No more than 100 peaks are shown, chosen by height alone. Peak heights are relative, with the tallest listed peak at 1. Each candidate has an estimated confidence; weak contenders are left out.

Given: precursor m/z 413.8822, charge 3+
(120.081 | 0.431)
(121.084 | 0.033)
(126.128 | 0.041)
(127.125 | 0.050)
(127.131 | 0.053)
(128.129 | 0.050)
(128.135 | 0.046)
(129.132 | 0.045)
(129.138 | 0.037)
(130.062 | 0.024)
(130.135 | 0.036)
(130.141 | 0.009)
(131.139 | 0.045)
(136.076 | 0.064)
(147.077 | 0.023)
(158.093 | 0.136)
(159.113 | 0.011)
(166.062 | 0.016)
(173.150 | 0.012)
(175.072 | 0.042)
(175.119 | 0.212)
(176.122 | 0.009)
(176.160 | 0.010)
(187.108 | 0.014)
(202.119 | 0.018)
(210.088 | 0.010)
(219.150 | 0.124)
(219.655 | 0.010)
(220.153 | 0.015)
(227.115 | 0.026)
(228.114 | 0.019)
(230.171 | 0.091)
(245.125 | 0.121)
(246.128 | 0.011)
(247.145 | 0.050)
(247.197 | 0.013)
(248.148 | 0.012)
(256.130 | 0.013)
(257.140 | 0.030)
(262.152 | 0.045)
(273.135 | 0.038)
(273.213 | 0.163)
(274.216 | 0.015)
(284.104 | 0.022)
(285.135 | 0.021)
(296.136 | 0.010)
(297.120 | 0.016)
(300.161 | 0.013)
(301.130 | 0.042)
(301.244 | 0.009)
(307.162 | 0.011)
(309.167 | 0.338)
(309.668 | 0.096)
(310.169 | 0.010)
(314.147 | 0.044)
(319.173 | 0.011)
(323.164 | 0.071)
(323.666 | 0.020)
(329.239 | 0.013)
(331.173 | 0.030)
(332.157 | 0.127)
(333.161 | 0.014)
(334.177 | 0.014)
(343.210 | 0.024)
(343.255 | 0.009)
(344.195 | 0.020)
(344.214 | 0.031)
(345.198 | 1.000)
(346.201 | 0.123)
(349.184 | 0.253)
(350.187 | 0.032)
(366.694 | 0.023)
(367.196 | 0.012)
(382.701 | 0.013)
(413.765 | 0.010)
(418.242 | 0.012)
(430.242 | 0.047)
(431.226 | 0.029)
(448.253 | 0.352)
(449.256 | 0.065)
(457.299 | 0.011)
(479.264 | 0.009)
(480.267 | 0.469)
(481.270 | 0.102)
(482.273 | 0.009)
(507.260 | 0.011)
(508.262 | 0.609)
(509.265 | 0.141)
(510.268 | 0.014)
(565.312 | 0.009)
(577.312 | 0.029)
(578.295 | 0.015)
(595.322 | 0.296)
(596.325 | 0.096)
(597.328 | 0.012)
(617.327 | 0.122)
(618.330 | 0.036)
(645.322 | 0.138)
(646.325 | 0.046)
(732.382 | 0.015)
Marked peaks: 175.119 [y1]; 262.152 [y2]; 349.184 [y3]; 448.253 [y4]; 595.322 [y5]; 732.382 [y6]; 366.694 [y6++]; 345.198 [b1]; 508.262 [b2]; 645.322 [b3]; 323.164 [b3++]; 158.093 [y1-NH3]; 245.125 [y2-NH3]; 331.173 [y3-H2O]; 332.157 [y3-NH3]; 430.242 [y4-H2O]; 431.226 [y4-NH3]; 577.312 [y5-H2O]; 578.295 [y5-NH3]; 480.267 [a2]; 617.327 [a3]; 147.077 [internal SS-CO]; 159.113 [internal VS-CO]; 175.072 [internal SS]; 187.108 [internal VS]; 219.150 [internal FV-CO]; 247.145 [internal FV]; 257.140 [internal HF-CO]; 273.135 [internal YH-CO]; 285.135 [internal HF]; 301.130 [internal YH]; 334.177 [internal FVS]; 120.081 [imm. F]; 136.076 [imm. Y]; 230.171 [tag ion]; 126.128 [reporter ion]; 127.125 [reporter ion]; 127.131 [reporter ion]; 128.129 [reporter ion]; 128.135 [reporter ion]; 129.132 [reporter ion]; 129.138 [reporter ion]; 130.135 [reporter ion]; 130.141 [reporter ion]; 131.139 [reporter ion]; 121.084 [imm. F isotope]; 176.122 [y1 isotope]; 220.153 [internal FV-CO isotope]; 246.128 [y2-NH3 isotope]; 248.148 [internal FV isotope]; 323.666 [b3++ isotope]; 333.161 [y3-NH3 isotope]; 346.201 [b1 isotope]; 350.187 [y3 isotope]; 367.196 [y6++ isotope]; 449.256 [y4 isotope]; 481.270 [a2 isotope]; 482.273 [a2 2nd isotope]; 509.265 [b2 isotope]; 510.268 [b2 2nd isotope]; 596.325 [y5 isotope]; 597.328 [y5 2nd isotope]; 618.330 [a3 isotope]; 646.325 [b3 isotope]
Putative peptide: (tmt)-DYHFVSSR - confident
Mods: a TMT 6/10/11-plex tag on the N-terminus
Molecular formula: C53[13C]4H83N14[15N]O16
Explained intensity: 85%
Cleavages seen: 7 of 7
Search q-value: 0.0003
Source protein: Disks large 1 tumor suppressor protein (dlg1, P31007)
Residues: 825-832
Taxon: Drosophila melanogaster
Measured neutral mass: 1238.625 Da

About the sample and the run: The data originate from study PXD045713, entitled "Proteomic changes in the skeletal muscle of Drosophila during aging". This one is from Drosophila melanogaster. Conditions of this sample: run type: fraction series; strain: w1118; material: thorax (skeletal muscle), male; mixed conditions: age 1 week and 8 weeks; fraction: 15. Digestion: trypsin. Spectra from Orbitrap Fusion, fragmentation method HCD.